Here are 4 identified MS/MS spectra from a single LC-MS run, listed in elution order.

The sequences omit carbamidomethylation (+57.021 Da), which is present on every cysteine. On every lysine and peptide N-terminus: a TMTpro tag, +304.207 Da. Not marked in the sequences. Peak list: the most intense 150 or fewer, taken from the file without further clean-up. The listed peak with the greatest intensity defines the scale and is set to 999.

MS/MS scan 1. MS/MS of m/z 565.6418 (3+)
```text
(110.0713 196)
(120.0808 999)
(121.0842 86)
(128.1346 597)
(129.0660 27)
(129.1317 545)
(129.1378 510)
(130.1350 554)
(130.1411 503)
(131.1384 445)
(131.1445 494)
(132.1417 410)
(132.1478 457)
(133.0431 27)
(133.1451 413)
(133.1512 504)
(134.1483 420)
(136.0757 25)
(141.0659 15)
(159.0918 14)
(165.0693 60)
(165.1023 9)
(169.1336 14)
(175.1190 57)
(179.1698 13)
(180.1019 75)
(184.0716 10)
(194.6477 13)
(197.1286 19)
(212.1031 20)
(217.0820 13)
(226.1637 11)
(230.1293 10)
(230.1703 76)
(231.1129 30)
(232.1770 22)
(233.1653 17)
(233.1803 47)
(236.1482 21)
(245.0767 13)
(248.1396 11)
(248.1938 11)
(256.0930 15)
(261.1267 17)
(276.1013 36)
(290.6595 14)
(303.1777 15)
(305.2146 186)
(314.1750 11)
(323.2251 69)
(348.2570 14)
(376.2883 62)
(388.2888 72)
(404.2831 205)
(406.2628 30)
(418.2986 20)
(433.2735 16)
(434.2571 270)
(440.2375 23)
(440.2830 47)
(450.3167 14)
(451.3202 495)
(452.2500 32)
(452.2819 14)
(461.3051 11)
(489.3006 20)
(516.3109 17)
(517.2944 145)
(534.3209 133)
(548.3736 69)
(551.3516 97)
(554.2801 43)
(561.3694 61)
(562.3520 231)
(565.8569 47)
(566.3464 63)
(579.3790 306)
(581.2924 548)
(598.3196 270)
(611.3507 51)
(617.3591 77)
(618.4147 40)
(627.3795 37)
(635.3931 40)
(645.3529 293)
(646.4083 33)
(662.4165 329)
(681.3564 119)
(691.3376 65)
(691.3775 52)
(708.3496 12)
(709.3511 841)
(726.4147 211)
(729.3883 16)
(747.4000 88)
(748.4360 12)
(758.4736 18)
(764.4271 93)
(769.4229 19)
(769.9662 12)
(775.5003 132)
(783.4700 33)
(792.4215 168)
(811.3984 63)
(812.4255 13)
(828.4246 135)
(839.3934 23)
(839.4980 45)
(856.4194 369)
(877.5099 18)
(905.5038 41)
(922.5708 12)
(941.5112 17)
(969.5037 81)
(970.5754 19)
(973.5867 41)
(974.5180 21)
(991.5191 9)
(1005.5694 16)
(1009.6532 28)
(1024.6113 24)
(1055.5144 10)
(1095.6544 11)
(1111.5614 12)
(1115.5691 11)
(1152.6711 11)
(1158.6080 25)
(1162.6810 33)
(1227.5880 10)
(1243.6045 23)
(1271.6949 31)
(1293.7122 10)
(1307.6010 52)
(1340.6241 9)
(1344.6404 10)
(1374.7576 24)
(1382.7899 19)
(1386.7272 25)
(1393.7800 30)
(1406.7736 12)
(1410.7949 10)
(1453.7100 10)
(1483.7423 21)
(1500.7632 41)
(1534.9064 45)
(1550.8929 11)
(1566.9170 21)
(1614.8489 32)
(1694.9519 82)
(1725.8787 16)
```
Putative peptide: EM(+15.99)QFLM(+15.99)QK, probability 0.99
Formula: C62[13C]14H125N13[15N]4O21S2
Theoretical neutral mass: 1693.9028 Da
Mass error: +0.4 ppm
Intensity explained: 76%
Bond coverage: 7 of 7
Assigned peaks: y1 451.3202 | y1^2+ 226.1637 | y2 579.3790 | y3 726.4147 | y4 839.4980 | b1 434.2571 | b2 581.2924 | b3 709.3511 | b4 856.4194 | b5 969.5037 | y2-18 561.3694 | y2-17 562.3520 | y3-64 662.4165 | y4-64 775.5003 | y5-64 922.5708 | b2-64 517.2944 | b3-64 645.3529 | b3-18 691.3376 | b4-64 792.4215 | b4-17 839.3934 | b5-64 905.5038 | a1 406.2628 | a3 681.3564 | a4 828.4246 | a5 941.5112 | internal-LM(+15.99) 261.1267 | internal-M(+15.99)Q 276.1013 | immonium F 120.0808 | cleaved tag 305.2146 | tag reporter 128.1346 | tag reporter 129.1317 | tag reporter 129.1378 | tag reporter 130.1350 | tag reporter 130.1411 | tag reporter 131.1384 | tag reporter 131.1445 | tag reporter 132.1417 | tag reporter 132.1478 | tag reporter 133.1451 | tag reporter 133.1512 | tag reporter 134.1483 | immonium F iso1 121.0842

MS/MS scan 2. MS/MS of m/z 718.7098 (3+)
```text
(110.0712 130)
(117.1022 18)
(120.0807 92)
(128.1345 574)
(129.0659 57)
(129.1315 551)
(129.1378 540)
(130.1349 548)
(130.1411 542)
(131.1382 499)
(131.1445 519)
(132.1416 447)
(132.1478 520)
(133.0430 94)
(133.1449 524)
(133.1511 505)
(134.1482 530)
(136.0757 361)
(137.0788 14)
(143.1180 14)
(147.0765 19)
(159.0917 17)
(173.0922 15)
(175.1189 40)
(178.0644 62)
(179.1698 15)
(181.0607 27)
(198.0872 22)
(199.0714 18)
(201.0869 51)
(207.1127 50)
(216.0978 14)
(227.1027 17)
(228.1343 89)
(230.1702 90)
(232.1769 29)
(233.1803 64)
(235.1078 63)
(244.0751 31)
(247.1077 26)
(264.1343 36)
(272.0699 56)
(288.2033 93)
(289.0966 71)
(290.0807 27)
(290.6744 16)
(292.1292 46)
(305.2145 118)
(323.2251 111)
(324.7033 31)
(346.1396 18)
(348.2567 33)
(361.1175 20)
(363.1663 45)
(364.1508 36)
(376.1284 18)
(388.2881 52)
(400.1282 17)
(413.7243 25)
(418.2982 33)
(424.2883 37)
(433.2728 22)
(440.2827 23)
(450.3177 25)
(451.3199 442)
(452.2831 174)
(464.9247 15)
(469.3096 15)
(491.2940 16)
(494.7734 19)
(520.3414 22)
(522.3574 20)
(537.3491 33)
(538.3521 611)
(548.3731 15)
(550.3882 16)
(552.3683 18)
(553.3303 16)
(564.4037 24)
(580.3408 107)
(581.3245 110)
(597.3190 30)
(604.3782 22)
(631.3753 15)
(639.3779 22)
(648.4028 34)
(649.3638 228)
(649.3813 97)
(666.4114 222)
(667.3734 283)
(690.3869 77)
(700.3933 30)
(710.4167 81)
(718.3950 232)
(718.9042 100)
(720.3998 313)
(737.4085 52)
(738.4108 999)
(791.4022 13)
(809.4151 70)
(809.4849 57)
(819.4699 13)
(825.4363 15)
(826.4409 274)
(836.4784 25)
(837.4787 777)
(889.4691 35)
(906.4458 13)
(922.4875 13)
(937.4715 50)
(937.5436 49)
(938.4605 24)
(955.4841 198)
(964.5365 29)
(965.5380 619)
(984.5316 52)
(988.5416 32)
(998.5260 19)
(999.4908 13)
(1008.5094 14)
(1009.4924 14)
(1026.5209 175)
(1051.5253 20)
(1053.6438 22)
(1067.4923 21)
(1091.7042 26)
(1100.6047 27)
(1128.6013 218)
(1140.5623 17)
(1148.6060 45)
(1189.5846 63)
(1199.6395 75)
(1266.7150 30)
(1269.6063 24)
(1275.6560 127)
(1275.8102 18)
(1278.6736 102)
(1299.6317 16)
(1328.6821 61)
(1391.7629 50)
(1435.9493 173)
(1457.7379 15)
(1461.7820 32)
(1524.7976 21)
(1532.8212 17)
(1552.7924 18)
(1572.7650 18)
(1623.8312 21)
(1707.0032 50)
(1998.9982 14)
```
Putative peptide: FQSAVQYAECQSK, probability 0.99
Formula: C82[13C]14H150N20[15N]4O29S
Theoretical neutral mass: 2153.1072 Da
Mass error: +0.2 ppm
Intensity explained: 82%
Bond coverage: 12 of 12
Species: Rattus norvegicus
Assigned peaks: y1 451.3199 | y2 538.3521 | y3 666.4114 | y4 826.4409 | y4^2+ 413.7243 | y5 955.4841 | y6 1026.5209 | y7 1189.5846 | b1 452.2831 | b2 580.3408 | b3 667.3734 | b4 738.4108 | b5 837.4787 | b6 965.5380 | b7 1128.6013 | b8 1199.6395 | b9 1328.6821 | y2-18 520.3414 | y3-18 648.4028 | y3-17 649.3813 | y3-18^2+ 324.7033 | y4-17 809.4151 | y5-18 937.4715 | y5-17 938.4605 | y6-18 1008.5094 | y6-17 1009.4924 | y8-18 1299.6317 | b3-18 649.3638 | b4-18 720.3998 | b5-18 819.4699 | a1 424.2883 | a3 639.3779 | a4 710.4167 | a5 809.4849 | a6 937.5436 | a7 1100.6047 | internal-AE-28 173.0922 | internal-QS-18 198.0872 | internal-AE 201.0869 | internal-YA-28 207.1127 | internal-QS 216.0978 | internal-VQ 228.1343 | internal-YA 235.1078 | internal-QY-28 264.1343 | internal-EC-18 272.0699 | internal-CQ 289.0966 | internal-EC 290.0807 | internal-QY 292.1292 | internal-YAE-18 346.1396 | internal-AEC 361.1175 | internal-QYA 363.1663 | internal-YAE 364.1508 | internal-CQS 376.1284 | immonium F 120.0807 | immonium C(cam) 133.0430 | immonium Y 136.0757 | cleaved tag 305.2145 | tag reporter 128.1345 | tag reporter 129.1315 | tag reporter 129.1378 | tag reporter 130.1349 | tag reporter 130.1411 | tag reporter 131.1382 | tag reporter 131.1445 | tag reporter 132.1416 | tag reporter 132.1478 | tag reporter 133.1449 | tag reporter 133.1511 | tag reporter 134.1482 | immonium Y iso1 137.0788

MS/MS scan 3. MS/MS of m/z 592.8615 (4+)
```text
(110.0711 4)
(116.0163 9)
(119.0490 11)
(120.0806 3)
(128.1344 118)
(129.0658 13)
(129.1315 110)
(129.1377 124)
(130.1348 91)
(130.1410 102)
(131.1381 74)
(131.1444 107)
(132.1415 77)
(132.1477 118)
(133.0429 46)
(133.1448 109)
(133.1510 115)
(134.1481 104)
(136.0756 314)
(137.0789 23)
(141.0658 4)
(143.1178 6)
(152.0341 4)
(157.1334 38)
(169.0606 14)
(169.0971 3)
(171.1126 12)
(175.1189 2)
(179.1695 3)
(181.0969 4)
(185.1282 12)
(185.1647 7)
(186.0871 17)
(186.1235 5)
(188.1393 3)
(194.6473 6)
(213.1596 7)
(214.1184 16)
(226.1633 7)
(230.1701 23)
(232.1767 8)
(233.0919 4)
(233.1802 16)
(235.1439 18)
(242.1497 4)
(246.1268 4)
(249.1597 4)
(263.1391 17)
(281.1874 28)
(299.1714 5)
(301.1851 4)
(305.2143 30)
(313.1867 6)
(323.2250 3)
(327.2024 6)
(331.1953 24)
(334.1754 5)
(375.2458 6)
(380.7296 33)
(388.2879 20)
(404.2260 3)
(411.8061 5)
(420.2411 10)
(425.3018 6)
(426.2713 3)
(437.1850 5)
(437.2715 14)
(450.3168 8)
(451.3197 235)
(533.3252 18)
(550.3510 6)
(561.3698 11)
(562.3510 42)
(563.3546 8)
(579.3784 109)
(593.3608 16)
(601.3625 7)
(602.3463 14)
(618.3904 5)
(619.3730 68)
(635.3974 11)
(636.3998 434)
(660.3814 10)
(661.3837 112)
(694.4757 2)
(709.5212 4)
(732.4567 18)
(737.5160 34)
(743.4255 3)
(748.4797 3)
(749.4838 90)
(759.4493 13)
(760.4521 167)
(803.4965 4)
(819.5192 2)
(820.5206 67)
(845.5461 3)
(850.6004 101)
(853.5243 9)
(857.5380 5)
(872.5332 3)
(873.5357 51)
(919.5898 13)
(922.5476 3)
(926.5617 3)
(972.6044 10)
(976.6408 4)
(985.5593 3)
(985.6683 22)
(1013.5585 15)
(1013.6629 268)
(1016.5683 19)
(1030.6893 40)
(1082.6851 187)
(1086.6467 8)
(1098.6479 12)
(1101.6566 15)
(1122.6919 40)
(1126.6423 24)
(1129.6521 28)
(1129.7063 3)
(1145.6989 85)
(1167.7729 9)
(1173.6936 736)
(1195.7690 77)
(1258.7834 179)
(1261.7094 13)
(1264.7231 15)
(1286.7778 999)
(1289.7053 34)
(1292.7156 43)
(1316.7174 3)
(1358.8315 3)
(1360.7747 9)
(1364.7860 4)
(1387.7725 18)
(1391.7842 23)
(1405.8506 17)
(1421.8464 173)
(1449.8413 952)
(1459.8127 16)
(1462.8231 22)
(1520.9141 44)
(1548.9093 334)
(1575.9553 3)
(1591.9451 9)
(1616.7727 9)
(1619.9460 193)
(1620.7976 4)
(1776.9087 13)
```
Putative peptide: KLYCIYVAIGQK, probability 0.99
Formula: C92[13C]21H185N19[15N]6O26S
Theoretical neutral mass: 2367.4170 Da
Mass error: -0.0 ppm
Intensity explained: 82%
Bond coverage: 11 of 11
Assigned peaks: y1 451.3197 | y1^2+ 226.1633 | y2 579.3784 | y3 636.3998 | y4 749.4838 | y4^2+ 375.2458 | y5 820.5206 | y6 919.5898 | b1 737.5160 | b2 850.6004 | b3 1013.6629 | b4 1173.6936 | b5 1286.7778 | b6 1449.8413 | b7 1548.9093 | b8 1619.9460 | y2-18 561.3698 | y2-17 562.3510 | y3-18 618.3904 | y3-17 619.3730 | y4-17 732.4567 | y5-17 803.4965 | a1 709.5212 | a3 985.6683 | a4 1145.6989 | a5 1258.7834 | a6 1421.8464 | a7 1520.9141 | a8 1591.9451 | internal-VA-28 143.1178 | internal-AI-28 157.1334 | internal-VA 171.1126 | internal-AI 185.1282 | internal-GQ 186.0871 | internal-YV-28 235.1439 | internal-AIG 242.1497 | internal-YV 263.1391 | internal-IGQ 299.1714 | internal-YVA 334.1754 | internal-LYC 437.1850 | immonium C(cam) 133.0429 | immonium Y 136.0756 | cleaved tag 305.2143 | tag reporter 128.1344 | tag reporter 129.1315 | tag reporter 129.1377 | tag reporter 130.1348 | tag reporter 130.1410 | tag reporter 131.1381 | tag reporter 131.1444 | tag reporter 132.1415 | tag reporter 132.1477 | tag reporter 133.1448 | tag reporter 133.1510 | tag reporter 134.1481 | immonium Y iso1 137.0789 | y2-17 iso1 563.3546

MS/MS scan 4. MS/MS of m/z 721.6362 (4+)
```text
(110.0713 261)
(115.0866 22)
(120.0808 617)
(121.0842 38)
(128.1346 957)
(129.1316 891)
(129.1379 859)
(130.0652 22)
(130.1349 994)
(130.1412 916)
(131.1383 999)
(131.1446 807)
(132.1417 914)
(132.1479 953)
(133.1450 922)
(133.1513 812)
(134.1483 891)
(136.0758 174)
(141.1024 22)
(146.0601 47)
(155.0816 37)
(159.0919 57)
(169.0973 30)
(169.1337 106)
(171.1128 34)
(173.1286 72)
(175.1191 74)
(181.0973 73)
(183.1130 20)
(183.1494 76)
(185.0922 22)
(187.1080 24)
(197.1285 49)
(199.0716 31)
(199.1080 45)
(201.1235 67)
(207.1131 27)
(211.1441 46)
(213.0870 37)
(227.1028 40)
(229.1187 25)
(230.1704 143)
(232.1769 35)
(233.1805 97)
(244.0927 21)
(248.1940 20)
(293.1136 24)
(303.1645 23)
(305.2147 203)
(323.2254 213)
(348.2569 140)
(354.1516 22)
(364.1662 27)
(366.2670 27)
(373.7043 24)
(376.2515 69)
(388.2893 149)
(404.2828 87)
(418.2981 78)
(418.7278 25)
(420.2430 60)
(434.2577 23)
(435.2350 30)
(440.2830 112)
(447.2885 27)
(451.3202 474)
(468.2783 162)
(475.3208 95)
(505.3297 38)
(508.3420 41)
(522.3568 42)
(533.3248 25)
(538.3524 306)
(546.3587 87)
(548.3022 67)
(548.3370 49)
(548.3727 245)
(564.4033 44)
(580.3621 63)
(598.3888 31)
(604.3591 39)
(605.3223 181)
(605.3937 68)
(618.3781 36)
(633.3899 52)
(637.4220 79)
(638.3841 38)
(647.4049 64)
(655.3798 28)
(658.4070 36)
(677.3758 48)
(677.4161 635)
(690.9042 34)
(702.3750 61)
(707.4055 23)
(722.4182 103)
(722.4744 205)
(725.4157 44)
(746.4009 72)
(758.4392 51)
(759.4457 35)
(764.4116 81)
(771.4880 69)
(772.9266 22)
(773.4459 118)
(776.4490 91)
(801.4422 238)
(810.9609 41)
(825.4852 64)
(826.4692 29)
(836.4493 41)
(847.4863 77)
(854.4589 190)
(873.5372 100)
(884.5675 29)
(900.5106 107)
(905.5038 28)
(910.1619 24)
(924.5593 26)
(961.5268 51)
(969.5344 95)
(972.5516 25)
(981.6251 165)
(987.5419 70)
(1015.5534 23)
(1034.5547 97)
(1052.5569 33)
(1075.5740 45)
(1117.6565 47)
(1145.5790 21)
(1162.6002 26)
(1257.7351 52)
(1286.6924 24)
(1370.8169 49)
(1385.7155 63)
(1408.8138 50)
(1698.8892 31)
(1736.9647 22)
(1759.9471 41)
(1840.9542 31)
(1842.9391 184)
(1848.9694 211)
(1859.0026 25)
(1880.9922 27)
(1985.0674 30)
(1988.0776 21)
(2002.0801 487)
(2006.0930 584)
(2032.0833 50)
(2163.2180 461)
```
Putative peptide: AVATEANNSTFFSISSSDLVSK, probability 0.99
Formula: C114[13C]14H205N27[15N]4O43
Theoretical neutral mass: 2882.5159 Da
Mass error: -0.1 ppm
Intensity explained: 59%
Bond coverage: 12 of 21
Species: Rattus norvegicus
Assigned peaks: y1 451.3202 | y2 538.3524 | y3 637.4220 | b1 376.2515 | b2 475.3208 | b3 546.3587 | b4 647.4049 | b5 776.4490 | b6 847.4863 | b7 961.5268 | b8 1075.5740 | b9 1162.6002 | b5-18 758.4392 | b9-17 1145.5790 | a1 348.2569 | immonium F 120.0808 | cleaved tag 305.2147 | tag reporter 128.1346 | tag reporter 129.1316 | tag reporter 129.1379 | tag reporter 130.1349 | tag reporter 130.1412 | tag reporter 131.1383 | tag reporter 131.1446 | tag reporter 132.1417 | tag reporter 132.1479 | tag reporter 133.1450 | tag reporter 133.1513 | tag reporter 134.1483 | immonium F iso1 121.0842 | b5-18 iso1 759.4457

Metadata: The sample was sourced from Rattus norvegicus. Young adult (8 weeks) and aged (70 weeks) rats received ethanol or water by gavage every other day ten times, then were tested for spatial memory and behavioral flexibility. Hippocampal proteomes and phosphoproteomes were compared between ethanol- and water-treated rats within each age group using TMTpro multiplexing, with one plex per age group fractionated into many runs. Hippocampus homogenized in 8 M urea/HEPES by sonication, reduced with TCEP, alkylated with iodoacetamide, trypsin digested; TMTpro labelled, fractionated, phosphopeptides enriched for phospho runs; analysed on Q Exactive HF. Conditions of this sample: material: hippocampus; time: aged (70 weeks old at start); tmt mix: ethanol gavage and water gavage rats; fraction: 6. Peptides were generated by digestion with trypsin. Recorded on Q Exactive HF.